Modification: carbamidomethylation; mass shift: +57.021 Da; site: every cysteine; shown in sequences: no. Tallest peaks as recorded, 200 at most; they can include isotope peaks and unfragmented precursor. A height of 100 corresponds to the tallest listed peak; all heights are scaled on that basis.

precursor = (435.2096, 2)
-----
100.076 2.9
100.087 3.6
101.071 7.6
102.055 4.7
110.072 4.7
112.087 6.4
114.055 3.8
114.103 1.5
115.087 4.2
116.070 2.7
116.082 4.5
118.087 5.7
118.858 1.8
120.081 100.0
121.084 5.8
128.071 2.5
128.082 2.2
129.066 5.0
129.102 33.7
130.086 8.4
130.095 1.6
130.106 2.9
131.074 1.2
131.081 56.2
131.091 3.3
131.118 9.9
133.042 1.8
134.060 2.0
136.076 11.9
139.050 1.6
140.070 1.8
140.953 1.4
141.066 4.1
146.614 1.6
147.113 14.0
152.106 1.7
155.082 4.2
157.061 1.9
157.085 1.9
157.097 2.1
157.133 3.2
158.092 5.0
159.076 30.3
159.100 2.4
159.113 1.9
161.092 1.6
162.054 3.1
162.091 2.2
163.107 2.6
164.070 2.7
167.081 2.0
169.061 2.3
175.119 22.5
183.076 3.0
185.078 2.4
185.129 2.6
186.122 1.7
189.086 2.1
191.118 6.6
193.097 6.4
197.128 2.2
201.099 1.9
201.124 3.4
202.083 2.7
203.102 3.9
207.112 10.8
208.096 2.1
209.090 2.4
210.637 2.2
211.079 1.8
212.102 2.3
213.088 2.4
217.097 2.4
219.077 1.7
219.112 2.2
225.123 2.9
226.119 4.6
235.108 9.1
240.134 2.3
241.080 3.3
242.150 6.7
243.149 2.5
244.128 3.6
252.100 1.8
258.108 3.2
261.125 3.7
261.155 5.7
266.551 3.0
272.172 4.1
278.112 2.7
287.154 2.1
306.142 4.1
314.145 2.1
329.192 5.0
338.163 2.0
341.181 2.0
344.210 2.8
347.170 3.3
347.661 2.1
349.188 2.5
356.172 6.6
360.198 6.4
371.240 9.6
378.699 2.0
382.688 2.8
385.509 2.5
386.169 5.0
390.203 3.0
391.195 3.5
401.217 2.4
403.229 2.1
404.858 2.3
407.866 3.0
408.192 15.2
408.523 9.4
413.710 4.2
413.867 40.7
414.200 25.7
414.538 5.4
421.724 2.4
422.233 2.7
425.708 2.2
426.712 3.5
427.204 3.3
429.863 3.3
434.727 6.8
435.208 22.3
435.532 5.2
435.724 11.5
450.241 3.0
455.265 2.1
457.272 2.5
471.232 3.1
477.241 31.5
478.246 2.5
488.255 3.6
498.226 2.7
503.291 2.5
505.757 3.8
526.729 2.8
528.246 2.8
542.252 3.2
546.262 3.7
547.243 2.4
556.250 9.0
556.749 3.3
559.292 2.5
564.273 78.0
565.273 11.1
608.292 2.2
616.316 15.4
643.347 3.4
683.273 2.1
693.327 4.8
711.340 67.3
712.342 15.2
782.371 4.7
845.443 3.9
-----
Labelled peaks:
175.119,y(1) +R
477.241,y(4) +SNT
564.273,y(5) +S
711.340,y(6) +F
356.172,y(6)²⁺
782.371,y(7) +A
159.076,b(2) +SA
306.142,b(3) +F
158.092,y(1)-NH3
546.262,y(5)-H2O
547.243,y(5)-NH3
693.327,y(6)-H2O
347.170,y(6)-H2O²⁺
347.661,y(6)-NH3²⁺
382.688,y(7)-H2O²⁺
141.066,b(2)-H2O
131.081,a(2)
435.208,precursor²⁺
191.118,int(AF-CO)
202.083,int(SN)
207.112,int(FS-CO)
217.097,int(FS-H2O)
219.112,int(AF)
235.108,int(FS)
112.087,immonium R-NH3
120.081,immonium F
121.084,immonium F 13C
478.246,y(4) 13C
565.273,y(5) 13C
712.342,y(6) 13C
Sequences that fit:
1. SAFSSNTR (prob. 99%)
Formula: C35H56N12O14
Precursor error: +0.9 ppm
Share of listed intensity explained: 48%
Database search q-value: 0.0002
Source protein: Aminotransferase class I/classII large domain-containing protein (AXG93_3253s1180, A0A176WRZ8)
Location: 245-252
Species: Marchantia polymorpha
Precursor neutral mass: 868.405 Da

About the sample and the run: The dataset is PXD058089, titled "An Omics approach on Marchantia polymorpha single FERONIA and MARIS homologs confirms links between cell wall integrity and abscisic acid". Taxon: Marchantia polymorpha. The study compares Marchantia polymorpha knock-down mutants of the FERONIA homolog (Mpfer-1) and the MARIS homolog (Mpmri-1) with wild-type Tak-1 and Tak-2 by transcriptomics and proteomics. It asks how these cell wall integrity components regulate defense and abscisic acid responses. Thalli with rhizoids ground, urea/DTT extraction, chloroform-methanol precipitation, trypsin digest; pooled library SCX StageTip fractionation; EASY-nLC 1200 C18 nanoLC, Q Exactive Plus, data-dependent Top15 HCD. Experimental condition: run type: fraction series; material: thallus with rhizoids; pooled conditions: Tak-1, Tak-2, Mpfer-1, Mpmri-1; extract: strong cation exchange fractionation; fraction: SCX fraction 7. The digestion used trypsin. Note that the data were acquired on Q Exactive Plus with HCD fragmentation.